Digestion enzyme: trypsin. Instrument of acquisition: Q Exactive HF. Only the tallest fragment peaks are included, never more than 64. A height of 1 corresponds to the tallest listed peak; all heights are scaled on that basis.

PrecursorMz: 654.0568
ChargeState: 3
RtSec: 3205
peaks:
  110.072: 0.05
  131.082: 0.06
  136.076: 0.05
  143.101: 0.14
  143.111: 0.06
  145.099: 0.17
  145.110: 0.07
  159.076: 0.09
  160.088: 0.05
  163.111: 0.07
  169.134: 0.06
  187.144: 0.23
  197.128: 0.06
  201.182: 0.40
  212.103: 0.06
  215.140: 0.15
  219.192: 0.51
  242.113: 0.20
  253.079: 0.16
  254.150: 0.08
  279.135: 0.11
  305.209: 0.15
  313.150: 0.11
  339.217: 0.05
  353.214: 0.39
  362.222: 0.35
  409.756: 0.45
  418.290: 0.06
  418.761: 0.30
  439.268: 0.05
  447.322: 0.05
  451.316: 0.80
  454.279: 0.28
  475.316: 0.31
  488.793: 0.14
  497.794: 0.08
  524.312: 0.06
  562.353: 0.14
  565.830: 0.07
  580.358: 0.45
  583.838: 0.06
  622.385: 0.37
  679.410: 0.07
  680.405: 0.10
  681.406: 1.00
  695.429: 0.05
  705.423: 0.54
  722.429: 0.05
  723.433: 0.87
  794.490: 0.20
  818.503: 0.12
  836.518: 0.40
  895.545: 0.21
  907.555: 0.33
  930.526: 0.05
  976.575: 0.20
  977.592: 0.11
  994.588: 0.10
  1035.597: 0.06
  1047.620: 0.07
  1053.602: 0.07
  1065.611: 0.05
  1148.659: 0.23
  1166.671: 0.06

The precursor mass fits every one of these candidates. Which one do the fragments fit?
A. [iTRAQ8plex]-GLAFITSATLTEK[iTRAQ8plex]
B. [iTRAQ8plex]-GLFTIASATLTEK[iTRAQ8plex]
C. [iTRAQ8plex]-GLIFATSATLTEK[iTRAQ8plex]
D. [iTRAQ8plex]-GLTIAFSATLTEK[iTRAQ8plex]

B: [iTRAQ8plex]-GLFTIASATLTEK[iTRAQ8plex]. The matched b and y ions number 11 for A, 14 for B, 11 for C and 11 for D.

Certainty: very high
Peak annotations: 131.082 -> int(AS-CO), 159.076 -> int(AS), 187.144 -> int(TI-CO), 197.128 -> int(TI-H2O), 215.140 -> int(TI), 305.209 -> cleaved tag, 439.268 -> y5-H2O²⁺, 447.322 -> a2, 451.316 -> y1, 475.316 -> b2, 562.353 -> y2-H2O, 580.358 -> y2, 622.385 -> b3, 681.406 -> y3, 705.423 -> b4-H2O, 723.433 -> b4, 794.490 -> y4, 818.503 -> b5-H2O, 836.518 -> b5, 895.545 -> y5, 907.555 -> b6, 976.575 -> b7-H2O, 994.588 -> b7, 1035.597 -> y7-H2O, 1047.620 -> b8-H2O, 1053.602 -> y7, 1065.611 -> b8, 1148.659 -> b9-H2O, 1166.671 -> b9